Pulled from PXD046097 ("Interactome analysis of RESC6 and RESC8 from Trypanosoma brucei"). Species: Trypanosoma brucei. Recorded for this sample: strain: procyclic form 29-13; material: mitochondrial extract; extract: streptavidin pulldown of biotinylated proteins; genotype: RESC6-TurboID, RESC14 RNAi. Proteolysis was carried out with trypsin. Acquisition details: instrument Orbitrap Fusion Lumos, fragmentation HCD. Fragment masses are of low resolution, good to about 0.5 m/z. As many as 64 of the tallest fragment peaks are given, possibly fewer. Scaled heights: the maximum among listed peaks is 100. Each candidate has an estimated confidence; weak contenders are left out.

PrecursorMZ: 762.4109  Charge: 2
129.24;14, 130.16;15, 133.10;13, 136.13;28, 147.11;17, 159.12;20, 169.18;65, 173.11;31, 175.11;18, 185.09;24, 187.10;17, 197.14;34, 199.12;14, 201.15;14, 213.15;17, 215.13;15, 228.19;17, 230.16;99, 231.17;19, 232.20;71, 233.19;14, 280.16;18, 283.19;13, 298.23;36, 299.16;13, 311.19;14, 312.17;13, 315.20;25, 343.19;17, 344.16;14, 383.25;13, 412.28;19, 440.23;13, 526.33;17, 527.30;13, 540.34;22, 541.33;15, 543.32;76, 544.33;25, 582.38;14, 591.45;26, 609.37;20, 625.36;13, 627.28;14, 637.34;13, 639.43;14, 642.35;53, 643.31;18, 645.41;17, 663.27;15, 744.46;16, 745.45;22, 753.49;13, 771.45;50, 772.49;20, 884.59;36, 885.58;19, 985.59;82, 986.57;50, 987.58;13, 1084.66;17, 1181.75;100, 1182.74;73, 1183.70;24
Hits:
#1 DGGLPVTLEVPVDGR (0.99)
Molecular formula: C66H110N18O23; Theoretical neutral mass: 1522.7991 Da; Mass error: +5.3 ppm; Share of listed intensity explained: 58%; Backbone bonds with an ion: 11 of 14; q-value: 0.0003; Source protein: Metaxin glutathione S-transferase domain-containing protein (Tb10.70.7770, Q38CI9); Location: 51-65; Organism: Trypanosoma brucei; Neutral mass: 1522.807 Da; Residues the ladder does not order: D1-G2, P11-D13
Identified fragments: 175.11 = y1+ +R, 232.20 = y2+ +G, 543.32 = y5+ +PVD, 642.35 = y6+ +V, 771.45 = y7+ +E, 884.59 = y8+ +L, 985.59 = y9+ +T, 1084.66 = y10+ +V, 1181.75 = y11+ +P, 591.45 = y11++, 173.11 = b2+ +DG, 230.16 = b3+ +G, 343.19 = b4+ +L, 440.23 = b5+ +P, 215.13 = y2-NH3+, 526.33 = y5-NH3+, 625.36 = y6-NH3+, 315.20 = a4+, 412.28 = a5+, 544.33 = y5+ isotope, 643.31 = y6+ isotope, 772.49 = y7+ isotope, 885.58 = y8+ isotope, 986.57 = y9+ isotope, 1182.74 = y11+ isotope